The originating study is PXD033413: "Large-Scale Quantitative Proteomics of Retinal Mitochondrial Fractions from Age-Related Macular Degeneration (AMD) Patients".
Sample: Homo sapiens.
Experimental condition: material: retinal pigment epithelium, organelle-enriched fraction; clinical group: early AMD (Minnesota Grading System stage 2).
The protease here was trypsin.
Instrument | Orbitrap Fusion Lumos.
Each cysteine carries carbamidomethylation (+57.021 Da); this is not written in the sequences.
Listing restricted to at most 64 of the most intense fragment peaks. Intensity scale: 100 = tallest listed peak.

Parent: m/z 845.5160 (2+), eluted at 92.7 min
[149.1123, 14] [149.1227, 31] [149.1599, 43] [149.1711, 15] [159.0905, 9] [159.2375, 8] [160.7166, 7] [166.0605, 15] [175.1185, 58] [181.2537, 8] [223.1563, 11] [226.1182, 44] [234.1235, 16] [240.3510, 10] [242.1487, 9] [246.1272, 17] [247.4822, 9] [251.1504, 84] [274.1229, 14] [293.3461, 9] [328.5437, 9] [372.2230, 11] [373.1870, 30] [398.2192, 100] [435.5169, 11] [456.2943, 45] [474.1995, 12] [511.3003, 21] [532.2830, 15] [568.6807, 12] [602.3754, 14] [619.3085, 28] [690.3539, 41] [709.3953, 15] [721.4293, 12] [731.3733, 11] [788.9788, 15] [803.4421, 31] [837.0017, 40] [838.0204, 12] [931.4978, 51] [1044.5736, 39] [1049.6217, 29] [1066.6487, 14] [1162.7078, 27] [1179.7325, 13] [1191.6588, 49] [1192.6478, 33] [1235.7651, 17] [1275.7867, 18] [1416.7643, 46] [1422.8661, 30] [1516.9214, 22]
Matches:
#1 LHFIIGNGILRPALR: near certain
Modified residues: none; Elemental formula: C79H132N24O17; Mass error: -1.6 ppm; Explained intensity: 39%; Source protein: Unconventional myosin-VIIa (MYO7A, Q13402); Observed mass: 1689.017 Da
Interpreted peaks:
| m/z | ion |
|---|---|
| 175.1185 | y1 |
| 223.1563 | a2 |
| 251.1504 | b2 |
| 398.2192 | b3 |
| 456.2943 | y4 |
| 511.3003 | b4 |
| 788.9788 | y14^2 |
| 837.0017 | precursor-NH3^2 |
| 1049.6217 | y10-NH3 |
| 1066.6487 | y10 |
| 1162.7078 | y11-NH3 |
| 1179.7325 | y11 |
| 1275.7867 | y12-NH3 |
| 1422.8661 | y13-NH3 |